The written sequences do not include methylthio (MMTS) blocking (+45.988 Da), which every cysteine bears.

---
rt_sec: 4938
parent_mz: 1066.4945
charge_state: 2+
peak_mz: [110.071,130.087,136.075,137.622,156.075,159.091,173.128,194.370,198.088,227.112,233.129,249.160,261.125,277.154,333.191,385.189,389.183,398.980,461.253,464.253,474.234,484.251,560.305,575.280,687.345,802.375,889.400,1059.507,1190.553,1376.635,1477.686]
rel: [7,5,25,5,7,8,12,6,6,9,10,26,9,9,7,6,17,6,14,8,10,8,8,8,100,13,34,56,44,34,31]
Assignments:
333.19,y2 +WK
461.25,y4 +GA
687.35,y6 +PE
802.38,y7 +D
889.40,y8 +S
1059.51,y10 +GL
1190.55,y11 +M
1376.64,y12 +W
1477.69,y13 +T
277.15,b2 +YL
130.09,y1-NH3
474.23,b5-H2O
249.16,a2
389.18,int MGLS
136.08,imm Y
159.09,imm W
Top hit: YLGSAYTWMGLSDPEGAWK
Posterior probability: 99%
PTMs: none
Calculated monoisotopic mass: 2130.9721 Da
Precursor error: +1.1 ppm
Matched intensity: 79%
Bonds covered: 10 of 18
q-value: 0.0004
From protein: C-type lectin domain family 10 member A (CLEC10A, Q8IUN9)
Protein's organism: Homo sapiens
Neutral mass: 2130.974 Da
Residues whose order the peaks leave open: Y1-L2, G3-Y6, G10-L11, P14-E15, G16-A17, W18-K19

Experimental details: The sample was sourced from Homo sapiens. The sample: material: amniotic fluid. Digest: trypsin. The instrument in this experiment was Orbitrap Exploris 480.